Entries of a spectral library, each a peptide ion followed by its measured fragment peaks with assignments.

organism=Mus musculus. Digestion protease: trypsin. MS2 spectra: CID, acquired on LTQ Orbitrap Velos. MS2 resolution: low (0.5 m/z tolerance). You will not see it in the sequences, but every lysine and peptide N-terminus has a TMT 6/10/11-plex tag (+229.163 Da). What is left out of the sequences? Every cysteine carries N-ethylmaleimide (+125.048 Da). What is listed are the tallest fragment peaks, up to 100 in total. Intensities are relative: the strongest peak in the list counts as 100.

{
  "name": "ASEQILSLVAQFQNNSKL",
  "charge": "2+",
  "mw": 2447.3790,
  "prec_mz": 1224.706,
  "data": [
  {"mz": 517.5, "I": 14},
  {"mz": 645.2, "I": 32, "label": "b4"},
  {"mz": 750.1, "I": 10},
  {"mz": 758.5, "I": 39, "label": "b5"},
  {"mz": 804.5, "I": 10, "label": "y5"},
  {"mz": 852.3, "I": 10},
  {"mz": 871.5, "I": 47, "label": "b6"},
  {"mz": 915.7, "I": 16},
  {"mz": 924.6, "I": 11},
  {"mz": 932.4, "I": 35, "label": "y6"},
  {"mz": 940.6, "I": 20, "label": "b7-H2O"},
  {"mz": 958.4, "I": 31, "label": "b7"},
  {"mz": 959.4, "I": 14, "label": "b7 isotope"},
  {"mz": 988.7, "I": 11},
  {"mz": 1001.8, "I": 11},
  {"mz": 1010.1, "I": 15},
  {"mz": 1039.3, "I": 17},
  {"mz": 1053.6, "I": 47, "label": "b8-H2O"},
  {"mz": 1054.6, "I": 18},
  {"mz": 1070.1, "I": 14},
  {"mz": 1071.5, "I": 40, "label": "b8"},
  {"mz": 1079.6, "I": 35, "label": "y7"},
  {"mz": 1080.6, "I": 19, "label": "y7 isotope"},
  {"mz": 1081.5, "I": 10},
  {"mz": 1108.2, "I": 10},
  {"mz": 1109.2, "I": 11},
  {"mz": 1110.7, "I": 10},
  {"mz": 1129.3, "I": 11},
  {"mz": 1144.3, "I": 15},
  {"mz": 1145.4, "I": 13},
  {"mz": 1146.8, "I": 10},
  {"mz": 1147.8, "I": 17},
  {"mz": 1150.5, "I": 43},
  {"mz": 1151.3, "I": 21},
  {"mz": 1152.5, "I": 17},
  {"mz": 1158.9, "I": 79},
  {"mz": 1160.0, "I": 30},
  {"mz": 1166.6, "I": 13},
  {"mz": 1170.7, "I": 100, "label": "b9"},
  {"mz": 1171.8, "I": 27, "label": "b9 isotope"},
  {"mz": 1175.5, "I": 32},
  {"mz": 1177.4, "I": 18},
  {"mz": 1181.2, "I": 12},
  {"mz": 1182.6, "I": 15},
  {"mz": 1185.2, "I": 16},
  {"mz": 1186.2, "I": 21},
  {"mz": 1187.6, "I": 13},
  {"mz": 1188.6, "I": 26},
  {"mz": 1189.7, "I": 15},
  {"mz": 1190.6, "I": 20},
  {"mz": 1193.1, "I": 10},
  {"mz": 1200.3, "I": 13},
  {"mz": 1201.7, "I": 30},
  {"mz": 1203.6, "I": 16},
  {"mz": 1204.4, "I": 11},
  {"mz": 1206.8, "I": 13},
  {"mz": 1207.6, "I": 52, "label": "y8"},
  {"mz": 1208.7, "I": 19, "label": "y8 isotope"},
  {"mz": 1209.7, "I": 25},
  {"mz": 1216.0, "I": 10},
  {"mz": 1239.4, "I": 16},
  {"mz": 1241.8, "I": 18, "label": "b10"},
  {"mz": 1261.7, "I": 20, "label": "y9-NH3"},
  {"mz": 1264.1, "I": 10},
  {"mz": 1273.8, "I": 16},
  {"mz": 1278.6, "I": 87, "label": "y9"},
  {"mz": 1279.8, "I": 34, "label": "y9 isotope"},
  {"mz": 1293.3, "I": 10},
  {"mz": 1316.4, "I": 11},
  {"mz": 1341.6, "I": 22},
  {"mz": 1344.9, "I": 10},
  {"mz": 1352.8, "I": 13},
  {"mz": 1359.6, "I": 13, "label": "y10-H2O"},
  {"mz": 1366.8, "I": 11},
  {"mz": 1369.7, "I": 35, "label": "b11"},
  {"mz": 1370.7, "I": 11, "label": "b11 isotope"},
  {"mz": 1375.3, "I": 10},
  {"mz": 1376.0, "I": 12},
  {"mz": 1377.7, "I": 58, "label": "y10"},
  {"mz": 1378.7, "I": 26, "label": "y10 isotope"},
  {"mz": 1392.5, "I": 16},
  {"mz": 1414.8, "I": 14},
  {"mz": 1441.0, "I": 10},
  {"mz": 1466.5, "I": 11},
  {"mz": 1481.1, "I": 17},
  {"mz": 1490.8, "I": 34, "label": "y11"},
  {"mz": 1504.3, "I": 14},
  {"mz": 1508.8, "I": 17},
  {"mz": 1516.8, "I": 16, "label": "b12"},
  {"mz": 1532.0, "I": 13},
  {"mz": 1533.7, "I": 10},
  {"mz": 1558.6, "I": 11},
  {"mz": 1564.8, "I": 11},
  {"mz": 1577.9, "I": 50, "label": "y12"},
  {"mz": 1578.9, "I": 15, "label": "y12 isotope"},
  {"mz": 1579.8, "I": 10},
  {"mz": 1644.8, "I": 21, "label": "b13"},
  {"mz": 1690.9, "I": 27, "label": "y13"},
  {"mz": 1692.2, "I": 15},
  {"mz": 1715.7, "I": 10}
]
}
Chance of being right: 0.99

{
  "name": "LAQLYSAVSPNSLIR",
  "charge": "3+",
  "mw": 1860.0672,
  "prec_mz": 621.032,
  "data": [
  {"mz": 254.2, "I": 6},
  {"mz": 350.3, "I": 11},
  {"mz": 376.3, "I": 23},
  {"mz": 393.8, "I": 10, "label": "y7 2+"},
  {"mz": 401.0, "I": 9},
  {"mz": 409.9, "I": 17},
  {"mz": 443.3, "I": 8, "label": "y8 2+"},
  {"mz": 444.4, "I": 37},
  {"mz": 453.3, "I": 13},
  {"mz": 475.4, "I": 16},
  {"mz": 478.9, "I": 10, "label": "y9 2+"},
  {"mz": 479.8, "I": 87, "label": "b7-H2O 2+"},
  {"mz": 480.5, "I": 22},
  {"mz": 488.9, "I": 49, "label": "b7 2+"},
  {"mz": 501.2, "I": 16},
  {"mz": 515.6, "I": 10},
  {"mz": 516.5, "I": 10},
  {"mz": 521.2, "I": 11},
  {"mz": 522.1, "I": 13},
  {"mz": 528.4, "I": 10},
  {"mz": 529.3, "I": 8},
  {"mz": 538.3, "I": 73, "label": "b8 2+"},
  {"mz": 539.0, "I": 22},
  {"mz": 542.5, "I": 8},
  {"mz": 547.3, "I": 7},
  {"mz": 557.9, "I": 37},
  {"mz": 564.1, "I": 8},
  {"mz": 567.6, "I": 6},
  {"mz": 571.4, "I": 8},
  {"mz": 572.5, "I": 18},
  {"mz": 573.4, "I": 15},
  {"mz": 577.6, "I": 13},
  {"mz": 578.6, "I": 7},
  {"mz": 581.2, "I": 7},
  {"mz": 582.0, "I": 78, "label": "b9 2+"},
  {"mz": 584.7, "I": 8},
  {"mz": 586.4, "I": 7},
  {"mz": 587.2, "I": 7},
  {"mz": 588.2, "I": 8},
  {"mz": 589.4, "I": 9},
  {"mz": 590.4, "I": 15},
  {"mz": 593.3, "I": 21},
  {"mz": 599.0, "I": 12},
  {"mz": 600.0, "I": 11},
  {"mz": 602.4, "I": 8, "label": "y5"},
  {"mz": 603.4, "I": 13},
  {"mz": 604.5, "I": 9},
  {"mz": 606.3, "I": 19},
  {"mz": 607.1, "I": 18},
  {"mz": 609.2, "I": 22},
  {"mz": 612.0, "I": 36},
  {"mz": 613.0, "I": 15},
  {"mz": 614.9, "I": 17},
  {"mz": 636.1, "I": 7},
  {"mz": 637.5, "I": 12, "label": "b4-H2O"},
  {"mz": 655.5, "I": 25, "label": "b4"},
  {"mz": 656.6, "I": 8, "label": "b4 isotope"},
  {"mz": 664.4, "I": 17},
  {"mz": 670.8, "I": 15},
  {"mz": 671.5, "I": 12},
  {"mz": 673.4, "I": 10},
  {"mz": 680.3, "I": 8},
  {"mz": 686.6, "I": 8},
  {"mz": 687.9, "I": 6},
  {"mz": 692.8, "I": 9},
  {"mz": 693.8, "I": 21},
  {"mz": 694.9, "I": 21},
  {"mz": 699.4, "I": 71, "label": "y6"},
  {"mz": 700.4, "I": 17, "label": "y6 isotope"},
  {"mz": 702.6, "I": 7},
  {"mz": 703.5, "I": 25},
  {"mz": 716.1, "I": 19},
  {"mz": 720.9, "I": 9},
  {"mz": 728.5, "I": 10},
  {"mz": 730.8, "I": 8, "label": "b12 2+"},
  {"mz": 741.8, "I": 9},
  {"mz": 743.6, "I": 16},
  {"mz": 746.4, "I": 14},
  {"mz": 755.7, "I": 10},
  {"mz": 756.4, "I": 10},
  {"mz": 766.6, "I": 7},
  {"mz": 770.2, "I": 10},
  {"mz": 778.5, "I": 12},
  {"mz": 786.4, "I": 100, "label": "y7"},
  {"mz": 787.4, "I": 26},
  {"mz": 794.5, "I": 9},
  {"mz": 799.5, "I": 7},
  {"mz": 800.4, "I": 8, "label": "b5-H2O"},
  {"mz": 801.4, "I": 10, "label": "b5-NH3"},
  {"mz": 808.5, "I": 11},
  {"mz": 818.5, "I": 10, "label": "b5"},
  {"mz": 827.9, "I": 20},
  {"mz": 844.1, "I": 25, "label": "b14 2+"},
  {"mz": 885.5, "I": 45, "label": "y8"},
  {"mz": 886.5, "I": 13, "label": "y8 isotope"},
  {"mz": 887.6, "I": 11},
  {"mz": 907.4, "I": 20},
  {"mz": 956.6, "I": 9, "label": "y9"},
  {"mz": 976.6, "I": 23, "label": "b7"},
  {"mz": 1001.5, "I": 7}
]
}
Chance of being right: 0.99

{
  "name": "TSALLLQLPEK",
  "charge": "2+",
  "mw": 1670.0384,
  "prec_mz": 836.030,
  "data": [
  {"mz": 331.3, "I": 3, "label": "b1"},
  {"mz": 376.3, "I": 15, "label": "y1"},
  {"mz": 418.2, "I": 4, "label": "b2"},
  {"mz": 461.4, "I": 2},
  {"mz": 471.3, "I": 2, "label": "b3-H2O"},
  {"mz": 489.3, "I": 10, "label": "b3"},
  {"mz": 490.3, "I": 2, "label": "b3 isotope"},
  {"mz": 505.4, "I": 2, "label": "y2"},
  {"mz": 534.3, "I": 1},
  {"mz": 584.3, "I": 1},
  {"mz": 601.4, "I": 2},
  {"mz": 602.4, "I": 100, "label": "y3 or b4"},
  {"mz": 603.4, "I": 12},
  {"mz": 604.3, "I": 3},
  {"mz": 687.6, "I": 2},
  {"mz": 697.4, "I": 1},
  {"mz": 714.5, "I": 2},
  {"mz": 715.5, "I": 73, "label": "y4 or b5"},
  {"mz": 716.4, "I": 10},
  {"mz": 717.4, "I": 5},
  {"mz": 723.1, "I": 2},
  {"mz": 741.6, "I": 1},
  {"mz": 757.1, "I": 2},
  {"mz": 757.9, "I": 2},
  {"mz": 759.7, "I": 2},
  {"mz": 787.2, "I": 1},
  {"mz": 791.2, "I": 1},
  {"mz": 792.5, "I": 1},
  {"mz": 795.6, "I": 2},
  {"mz": 796.4, "I": 1},
  {"mz": 798.7, "I": 2},
  {"mz": 799.6, "I": 3},
  {"mz": 800.8, "I": 4},
  {"mz": 807.3, "I": 1},
  {"mz": 813.3, "I": 2},
  {"mz": 814.0, "I": 3},
  {"mz": 814.9, "I": 6},
  {"mz": 818.2, "I": 3},
  {"mz": 819.2, "I": 1},
  {"mz": 821.1, "I": 4},
  {"mz": 822.3, "I": 1},
  {"mz": 822.9, "I": 2},
  {"mz": 825.6, "I": 2},
  {"mz": 826.7, "I": 7},
  {"mz": 827.6, "I": 6},
  {"mz": 828.6, "I": 16, "label": "b6"},
  {"mz": 829.6, "I": 2, "label": "b6 isotope"},
  {"mz": 843.5, "I": 10, "label": "y5"},
  {"mz": 844.6, "I": 1, "label": "y5 isotope"},
  {"mz": 845.5, "I": 5},
  {"mz": 846.6, "I": 1},
  {"mz": 870.2, "I": 1},
  {"mz": 876.8, "I": 1},
  {"mz": 887.6, "I": 1},
  {"mz": 900.7, "I": 1},
  {"mz": 912.7, "I": 1},
  {"mz": 913.4, "I": 1},
  {"mz": 921.4, "I": 1},
  {"mz": 928.6, "I": 2, "label": "a7"},
  {"mz": 930.5, "I": 1},
  {"mz": 938.6, "I": 2},
  {"mz": 945.2, "I": 1},
  {"mz": 955.6, "I": 2},
  {"mz": 956.6, "I": 75, "label": "y6"},
  {"mz": 957.6, "I": 13, "label": "y6 isotope"},
  {"mz": 958.7, "I": 6},
  {"mz": 966.1, "I": 1},
  {"mz": 974.7, "I": 1},
  {"mz": 986.6, "I": 1},
  {"mz": 1022.1, "I": 2},
  {"mz": 1025.5, "I": 2},
  {"mz": 1041.6, "I": 3, "label": "a8"},
  {"mz": 1051.7, "I": 2},
  {"mz": 1065.9, "I": 1},
  {"mz": 1068.9, "I": 1},
  {"mz": 1069.6, "I": 63, "label": "y7"},
  {"mz": 1070.6, "I": 12, "label": "y7 isotope"},
  {"mz": 1071.7, "I": 5},
  {"mz": 1090.5, "I": 1},
  {"mz": 1103.0, "I": 1},
  {"mz": 1128.0, "I": 1},
  {"mz": 1130.8, "I": 1},
  {"mz": 1175.4, "I": 1},
  {"mz": 1182.7, "I": 9, "label": "y8"},
  {"mz": 1183.8, "I": 2, "label": "y8 isotope"},
  {"mz": 1253.7, "I": 2},
  {"mz": 1295.7, "I": 7, "label": "b10"},
  {"mz": 1296.7, "I": 2, "label": "b10 isotope"},
  {"mz": 1340.8, "I": 5, "label": "y10"},
  {"mz": 1441.9, "I": 2},
  {"mz": 1512.9, "I": 2},
  {"mz": 1513.9, "I": 5},
  {"mz": 1514.9, "I": 4},
  {"mz": 1515.9, "I": 4},
  {"mz": 1516.8, "I": 5},
  {"mz": 1517.8, "I": 2},
  {"mz": 1518.8, "I": 1}
]
}
Chance of being right: 0.99

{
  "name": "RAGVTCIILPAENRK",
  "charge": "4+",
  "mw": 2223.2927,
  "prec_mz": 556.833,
  "data": [
  {"mz": 230.2, "I": 17},
  {"mz": 257.8, "I": 3},
  {"mz": 272.2, "I": 3},
  {"mz": 277.1, "I": 2},
  {"mz": 289.2, "I": 4},
  {"mz": 293.4, "I": 3},
  {"mz": 298.3, "I": 6},
  {"mz": 306.4, "I": 3},
  {"mz": 314.0, "I": 2},
  {"mz": 315.2, "I": 12},
  {"mz": 316.1, "I": 3},
  {"mz": 323.8, "I": 93, "label": "y3 2+"},
  {"mz": 335.6, "I": 3},
  {"mz": 343.4, "I": 3},
  {"mz": 349.0, "I": 3},
  {"mz": 357.7, "I": 2},
  {"mz": 376.3, "I": 14, "label": "y1"},
  {"mz": 377.3, "I": 2, "label": "y1 isotope"},
  {"mz": 392.4, "I": 5},
  {"mz": 394.6, "I": 3},
  {"mz": 423.8, "I": 3},
  {"mz": 440.4, "I": 3},
  {"mz": 449.1, "I": 3},
  {"mz": 450.0, "I": 3},
  {"mz": 454.4, "I": 6},
  {"mz": 455.4, "I": 5},
  {"mz": 457.6, "I": 6},
  {"mz": 463.1, "I": 3},
  {"mz": 464.0, "I": 10},
  {"mz": 472.2, "I": 69, "label": "b6 2+ or y6 2+"},
  {"mz": 473.0, "I": 27},
  {"mz": 491.3, "I": 3},
  {"mz": 492.4, "I": 2},
  {"mz": 497.3, "I": 5},
  {"mz": 513.6, "I": 4},
  {"mz": 514.5, "I": 20, "label": "b3"},
  {"mz": 515.4, "I": 4},
  {"mz": 517.2, "I": 8},
  {"mz": 518.1, "I": 3},
  {"mz": 520.0, "I": 4},
  {"mz": 528.6, "I": 59, "label": "b7 2+ or y7 2+"},
  {"mz": 529.4, "I": 20},
  {"mz": 539.3, "I": 3},
  {"mz": 542.1, "I": 4},
  {"mz": 546.0, "I": 32},
  {"mz": 546.9, "I": 2},
  {"mz": 548.3, "I": 8},
  {"mz": 568.4, "I": 3},
  {"mz": 571.0, "I": 5},
  {"mz": 576.6, "I": 2},
  {"mz": 585.1, "I": 100, "label": "b8 2+ or y8 2+"},
  {"mz": 586.0, "I": 35},
  {"mz": 588.1, "I": 3},
  {"mz": 596.4, "I": 5},
  {"mz": 608.4, "I": 2},
  {"mz": 617.2, "I": 10, "label": "b14 3+"},
  {"mz": 619.2, "I": 3},
  {"mz": 623.3, "I": 44},
  {"mz": 629.4, "I": 5},
  {"mz": 632.6, "I": 3},
  {"mz": 641.7, "I": 81, "label": "b9 2+"},
  {"mz": 642.5, "I": 18},
  {"mz": 643.4, "I": 2},
  {"mz": 665.9, "I": 3},
  {"mz": 679.4, "I": 3},
  {"mz": 684.1, "I": 4},
  {"mz": 685.1, "I": 4},
  {"mz": 689.8, "I": 33, "label": "b10 2+"},
  {"mz": 690.7, "I": 47},
  {"mz": 691.6, "I": 4},
  {"mz": 697.4, "I": 3},
  {"mz": 699.2, "I": 3},
  {"mz": 700.2, "I": 5},
  {"mz": 711.6, "I": 3},
  {"mz": 725.6, "I": 14, "label": "b11 2+"},
  {"mz": 756.2, "I": 19, "label": "y10 2+"},
  {"mz": 757.4, "I": 2},
  {"mz": 758.4, "I": 3},
  {"mz": 760.5, "I": 3},
  {"mz": 776.1, "I": 7},
  {"mz": 783.4, "I": 3},
  {"mz": 786.4, "I": 3},
  {"mz": 787.5, "I": 4},
  {"mz": 788.4, "I": 3},
  {"mz": 789.8, "I": 33, "label": "b12 2+"},
  {"mz": 790.5, "I": 35},
  {"mz": 791.8, "I": 3},
  {"mz": 806.7, "I": 8},
  {"mz": 925.4, "I": 5},
  {"mz": 926.4, "I": 5},
  {"mz": 943.6, "I": 4, "label": "y6"},
  {"mz": 944.6, "I": 2, "label": "y6 isotope"},
  {"mz": 1038.5, "I": 2},
  {"mz": 1039.6, "I": 3},
  {"mz": 1055.5, "I": 6, "label": "b7"},
  {"mz": 1056.5, "I": 3},
  {"mz": 1168.6, "I": 6, "label": "b8"},
  {"mz": 1169.6, "I": 5},
  {"mz": 1281.6, "I": 8, "label": "b9"},
  {"mz": 1282.7, "I": 7}
]
}
Chance of being right: 0.99

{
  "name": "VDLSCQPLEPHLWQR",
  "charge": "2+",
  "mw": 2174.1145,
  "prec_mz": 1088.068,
  "data": [
  {"mz": 444.3, "I": 34, "label": "b2"},
  {"mz": 445.2, "I": 12, "label": "b2 isotope"},
  {"mz": 489.3, "I": 6, "label": "y3"},
  {"mz": 557.3, "I": 12, "label": "b3"},
  {"mz": 644.4, "I": 9, "label": "b4"},
  {"mz": 645.4, "I": 9},
  {"mz": 788.0, "I": 9},
  {"mz": 820.5, "I": 5},
  {"mz": 836.5, "I": 100, "label": "y6"},
  {"mz": 837.5, "I": 75},
  {"mz": 838.4, "I": 19},
  {"mz": 841.5, "I": 6},
  {"mz": 844.5, "I": 11, "label": "a5"},
  {"mz": 872.6, "I": 13, "label": "b5"},
  {"mz": 880.5, "I": 8},
  {"mz": 889.4, "I": 6},
  {"mz": 890.4, "I": 7},
  {"mz": 924.2, "I": 6},
  {"mz": 937.5, "I": 6},
  {"mz": 940.5, "I": 8},
  {"mz": 944.5, "I": 9},
  {"mz": 965.5, "I": 12, "label": "y7"},
  {"mz": 972.6, "I": 10, "label": "a6"},
  {"mz": 973.5, "I": 8},
  {"mz": 985.4, "I": 9},
  {"mz": 990.2, "I": 7},
  {"mz": 992.8, "I": 5},
  {"mz": 994.9, "I": 8},
  {"mz": 1000.4, "I": 39, "label": "b6"},
  {"mz": 1001.5, "I": 48},
  {"mz": 1002.4, "I": 9},
  {"mz": 1003.4, "I": 6},
  {"mz": 1008.8, "I": 16},
  {"mz": 1009.8, "I": 13},
  {"mz": 1010.5, "I": 13},
  {"mz": 1011.3, "I": 9},
  {"mz": 1016.7, "I": 7},
  {"mz": 1019.3, "I": 7},
  {"mz": 1021.8, "I": 8},
  {"mz": 1026.0, "I": 7},
  {"mz": 1030.4, "I": 6},
  {"mz": 1035.2, "I": 6},
  {"mz": 1036.2, "I": 11},
  {"mz": 1039.8, "I": 7},
  {"mz": 1040.9, "I": 6},
  {"mz": 1044.6, "I": 9},
  {"mz": 1045.5, "I": 11},
  {"mz": 1046.7, "I": 8},
  {"mz": 1048.7, "I": 9},
  {"mz": 1049.8, "I": 6},
  {"mz": 1051.4, "I": 6},
  {"mz": 1056.6, "I": 47},
  {"mz": 1057.5, "I": 74},
  {"mz": 1058.7, "I": 16},
  {"mz": 1059.6, "I": 6},
  {"mz": 1067.0, "I": 35},
  {"mz": 1068.1, "I": 20},
  {"mz": 1069.2, "I": 6},
  {"mz": 1070.2, "I": 12},
  {"mz": 1071.4, "I": 15},
  {"mz": 1073.5, "I": 13},
  {"mz": 1079.8, "I": 27},
  {"mz": 1080.7, "I": 5},
  {"mz": 1101.2, "I": 6},
  {"mz": 1143.5, "I": 5},
  {"mz": 1148.8, "I": 5},
  {"mz": 1175.5, "I": 51, "label": "y9"},
  {"mz": 1176.5, "I": 46, "label": "y9 isotope"},
  {"mz": 1177.6, "I": 10},
  {"mz": 1178.6, "I": 7},
  {"mz": 1181.9, "I": 6},
  {"mz": 1204.1, "I": 8},
  {"mz": 1210.5, "I": 7, "label": "b8"},
  {"mz": 1211.6, "I": 16},
  {"mz": 1263.9, "I": 8},
  {"mz": 1286.6, "I": 7, "label": "y10-NH3"},
  {"mz": 1287.5, "I": 10},
  {"mz": 1288.9, "I": 5},
  {"mz": 1304.7, "I": 9},
  {"mz": 1312.8, "I": 8},
  {"mz": 1322.8, "I": 7},
  {"mz": 1334.6, "I": 6},
  {"mz": 1339.6, "I": 61, "label": "b9"},
  {"mz": 1340.6, "I": 88},
  {"mz": 1341.6, "I": 20},
  {"mz": 1342.6, "I": 5},
  {"mz": 1355.9, "I": 6},
  {"mz": 1509.2, "I": 8},
  {"mz": 1531.7, "I": 7, "label": "y11"},
  {"mz": 1532.7, "I": 13},
  {"mz": 1574.7, "I": 7},
  {"mz": 1618.8, "I": 8, "label": "y12"},
  {"mz": 1619.7, "I": 30},
  {"mz": 1620.7, "I": 7},
  {"mz": 1687.8, "I": 10},
  {"mz": 1731.8, "I": 8, "label": "y13"},
  {"mz": 1732.8, "I": 49},
  {"mz": 1733.9, "I": 12},
  {"mz": 1846.8, "I": 6, "label": "y14"},
  {"mz": 1847.7, "I": 13}
]
}
Chance of being right: 0.99